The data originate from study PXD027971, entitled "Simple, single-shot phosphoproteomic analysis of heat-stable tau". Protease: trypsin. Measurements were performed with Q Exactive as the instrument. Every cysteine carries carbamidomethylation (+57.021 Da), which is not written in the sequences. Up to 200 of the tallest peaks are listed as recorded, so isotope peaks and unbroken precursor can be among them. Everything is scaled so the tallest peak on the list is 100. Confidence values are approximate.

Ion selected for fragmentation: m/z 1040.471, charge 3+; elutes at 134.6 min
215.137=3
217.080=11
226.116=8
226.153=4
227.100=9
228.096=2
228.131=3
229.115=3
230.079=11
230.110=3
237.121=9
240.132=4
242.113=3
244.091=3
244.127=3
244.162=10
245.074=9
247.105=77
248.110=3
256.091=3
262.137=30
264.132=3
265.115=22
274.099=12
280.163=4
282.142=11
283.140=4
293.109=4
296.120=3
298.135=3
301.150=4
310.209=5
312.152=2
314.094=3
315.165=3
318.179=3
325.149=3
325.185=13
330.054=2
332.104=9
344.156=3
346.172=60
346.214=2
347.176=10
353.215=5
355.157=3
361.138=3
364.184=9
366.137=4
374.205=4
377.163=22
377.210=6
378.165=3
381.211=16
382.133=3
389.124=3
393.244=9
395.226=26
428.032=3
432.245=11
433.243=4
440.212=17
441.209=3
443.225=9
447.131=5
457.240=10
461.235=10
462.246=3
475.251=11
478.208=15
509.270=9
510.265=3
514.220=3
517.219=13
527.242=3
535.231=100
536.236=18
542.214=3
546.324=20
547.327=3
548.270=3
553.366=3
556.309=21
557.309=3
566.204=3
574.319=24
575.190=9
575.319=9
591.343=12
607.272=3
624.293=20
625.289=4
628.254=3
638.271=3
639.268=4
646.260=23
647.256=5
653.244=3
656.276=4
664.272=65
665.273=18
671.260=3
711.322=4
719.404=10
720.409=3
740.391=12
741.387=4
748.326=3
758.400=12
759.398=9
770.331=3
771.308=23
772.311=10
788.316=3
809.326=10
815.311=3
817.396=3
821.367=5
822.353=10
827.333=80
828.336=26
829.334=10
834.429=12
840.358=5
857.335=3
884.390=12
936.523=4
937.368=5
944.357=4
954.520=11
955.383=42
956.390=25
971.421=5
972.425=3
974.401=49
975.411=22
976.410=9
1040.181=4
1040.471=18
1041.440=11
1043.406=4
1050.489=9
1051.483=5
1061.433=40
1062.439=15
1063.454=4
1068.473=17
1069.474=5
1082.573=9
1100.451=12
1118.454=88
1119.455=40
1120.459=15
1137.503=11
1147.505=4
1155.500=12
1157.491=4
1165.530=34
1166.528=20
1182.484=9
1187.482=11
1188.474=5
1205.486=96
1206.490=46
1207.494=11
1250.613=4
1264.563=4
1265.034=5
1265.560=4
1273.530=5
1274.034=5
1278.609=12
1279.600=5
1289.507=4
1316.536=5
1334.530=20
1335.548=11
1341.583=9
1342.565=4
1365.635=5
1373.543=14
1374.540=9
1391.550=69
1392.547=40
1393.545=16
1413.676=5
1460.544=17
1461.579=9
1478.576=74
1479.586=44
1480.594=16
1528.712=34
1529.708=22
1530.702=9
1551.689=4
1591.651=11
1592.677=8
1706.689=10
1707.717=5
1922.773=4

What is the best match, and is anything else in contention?
YTVPLPSPVQDSEN(deam)LSGESGSFYEGTDDK (85%) / YTVPLPSPVQDSENLSGESGSFYEGTDDK as its M+1 isotope (15%)

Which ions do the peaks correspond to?
217.080 -> internal-SE, 228.131 -> internal-VQ, 229.115 -> internal-N(deam)L, 237.121 -> a2+, 244.091 -> internal-QD, 244.127 -> y2-H2O+, 245.074 -> internal-EN(deam), 247.105 -> b2-H2O+, 248.110 -> b2-H2O+ 13C, 256.091 -> internal-SGE-H2O, 262.137 -> y2+, 264.132 -> internal-PSP-H2O, 265.115 -> b2+, 274.099 -> internal-SGE, 282.142 -> internal-PSP, 293.109 -> internal-YE, 310.209 -> internal-VPL, 314.094 -> internal-DSE-H2O, 325.185 -> internal-PVQ, 332.104 -> internal-DSE, 346.172 -> b3-H2O+, 347.176 -> b3-H2O+ 13C, 364.184 -> b3+, 377.163 -> y3+, 378.165 -> y3+ 13C, 381.211 -> internal-PSPV, 389.124 -> internal-GTDD, 395.226 -> internal-PLPS, 433.243 -> a4+, 440.212 -> internal-PVQD, 443.225 -> b4-H2O+, 447.131 -> internal-DSEN(deam), 461.235 -> b4+, 478.208 -> y4+, 509.270 -> internal-PSPVQ, 517.219 -> y5-H2O+, 527.242 -> internal-PVQDS, 535.231 -> y5+, 536.236 -> y5+ 13C, 546.324 -> a5+, 547.327 -> a5+ 13C, 556.309 -> b5-H2O+, 557.309 -> b5-H2O+ 13C, 574.319 -> b5+, 575.319 -> b5+ 13C, 591.343 -> internal-PLPSPV, 624.293 -> internal-PSPVQD, 646.260 -> y6-H2O+, 664.272 -> y6+, 665.273 -> y6+ 13C, 740.391 -> b7-H2O+, 758.400 -> b7+, 759.398 -> b7+ 13C, 809.326 -> y7-H2O+, 827.333 -> y7+, 828.336 -> y7+ 13C, 829.334 -> y7+ 13C2, 954.520 -> b9+, 974.401 -> y8+, 975.411 -> y8+ 13C, 976.410 -> y8+ 13C2, 1061.433 -> y9+, 1062.439 -> y9+ 13C, 1082.573 -> b10+, 1100.451 -> y10-H2O+, 1118.454 -> y10+, 1119.455 -> y10+ 13C, 1120.459 -> y10+ 13C2, 1187.482 -> y11-H2O+, 1205.486 -> y11+, 1206.490 -> y11+ 13C, 1207.494 -> y11+ 13C2, 1273.530 -> y24++, 1274.034 -> y24++ 13C, 1334.530 -> y12+, 1373.543 -> y13-H2O+, 1374.540 -> y13-H2O+ 13C, 1391.550 -> y13+, 1392.547 -> y13+ 13C, 1393.545 -> y13+ 13C2, 1413.676 -> b13+, 1478.576 -> y14+, 1479.586 -> y14+ 13C, 1480.594 -> y14+ 13C2, 1528.712 -> b14+, 1529.708 -> b14+ 13C, 1530.702 -> b14+ 13C2, 1591.651 -> y15+, 1706.689 -> y16+, 1922.773 -> y18+

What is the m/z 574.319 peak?
The peak at m/z 574.319 is b5+: the first 5 residues (YTVPL), charge 1+.